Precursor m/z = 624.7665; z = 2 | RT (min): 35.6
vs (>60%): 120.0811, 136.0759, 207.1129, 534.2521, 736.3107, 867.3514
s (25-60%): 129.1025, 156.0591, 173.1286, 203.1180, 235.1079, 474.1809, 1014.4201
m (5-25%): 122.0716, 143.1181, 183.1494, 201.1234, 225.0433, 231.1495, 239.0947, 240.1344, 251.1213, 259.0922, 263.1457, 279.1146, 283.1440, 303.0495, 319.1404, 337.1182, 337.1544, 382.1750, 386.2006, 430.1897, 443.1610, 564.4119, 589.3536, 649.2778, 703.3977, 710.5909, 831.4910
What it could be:
1. AYFMSDTREE - confident
Modifications: none
Elemental formula: C53H77N13O20S
Error: +4.5 ppm
Matched intensity: 62%
Protein: Secretogranin-1 (CHGB, P05060)
Protein's organism: Homo sapiens
Measured neutral mass: 1247.518 Da
Order not fixed by the main ion series: A1-Y2, T7-E10
What each peak is: imm(F) (120.0811), imm(Y) (136.0759), a2 (207.1129), b2 (235.1079), internal FM-CO (251.1213), y2-H2O (259.0922), internal FM (279.1146), b3 (382.1750), y4 (534.2521), y5 (649.2778), y6 (736.3107), y7 (867.3514), y8 (1014.4201)

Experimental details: Organism: Homo sapiens. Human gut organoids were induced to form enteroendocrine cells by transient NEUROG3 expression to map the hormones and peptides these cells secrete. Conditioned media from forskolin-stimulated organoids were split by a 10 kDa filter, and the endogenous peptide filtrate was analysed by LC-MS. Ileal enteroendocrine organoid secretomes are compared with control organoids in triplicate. Recorded for this sample: material: organoid conditioned medium; treatment: forskolin; dose: 10 µM; time: 24 h secretion after 5 days differentiation; extract: 10 kDa filtrate, endogenous peptides. Digested with trypsin. The peptide ions were fragmented by HCD; the mass spectrometer was Q Exactive HF.